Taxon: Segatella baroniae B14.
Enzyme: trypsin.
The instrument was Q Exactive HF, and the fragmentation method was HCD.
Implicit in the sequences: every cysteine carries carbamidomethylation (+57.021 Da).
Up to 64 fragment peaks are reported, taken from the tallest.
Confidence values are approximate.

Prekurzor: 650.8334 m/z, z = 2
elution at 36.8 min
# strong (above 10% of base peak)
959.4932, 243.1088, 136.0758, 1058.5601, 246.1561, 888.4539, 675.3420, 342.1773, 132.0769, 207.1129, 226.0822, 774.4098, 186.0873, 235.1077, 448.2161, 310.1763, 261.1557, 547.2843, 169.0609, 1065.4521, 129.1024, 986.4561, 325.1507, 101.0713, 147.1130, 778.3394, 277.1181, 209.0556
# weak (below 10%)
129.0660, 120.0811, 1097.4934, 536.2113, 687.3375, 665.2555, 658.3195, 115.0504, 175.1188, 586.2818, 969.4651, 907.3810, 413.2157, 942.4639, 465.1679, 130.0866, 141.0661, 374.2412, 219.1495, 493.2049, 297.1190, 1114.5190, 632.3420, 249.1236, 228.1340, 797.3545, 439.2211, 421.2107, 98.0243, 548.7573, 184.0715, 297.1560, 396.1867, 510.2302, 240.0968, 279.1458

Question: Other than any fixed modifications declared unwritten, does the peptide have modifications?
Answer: No, none to report.

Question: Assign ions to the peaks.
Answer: 175.1188 y1+ +R | 246.1561 y2+ +A | 448.2161 y4+ +SD | 547.2843 y5+ +V | 675.3420 y6+ +Q | 774.4098 y7+ +V | 888.4539 y8+ +N | 959.4932 y9+ +A | 1058.5601 y10+ +V | 243.1088 b2+ +NQ | 342.1773 b3+ +V | 413.2157 b4+ +A | 658.3195 y6-NH3+ | 942.4639 y9-NH3+ | 226.0822 b2-NH3+ | 325.1507 b3-NH3+ | 396.1867 b4-NH3+ | 510.2302 b5-NH3+ | 186.0873 int. AN | 228.1340 int. QV | 101.0713 Q immonium

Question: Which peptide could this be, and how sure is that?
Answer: NQVANVQVSDAR
Estimated probability: 99%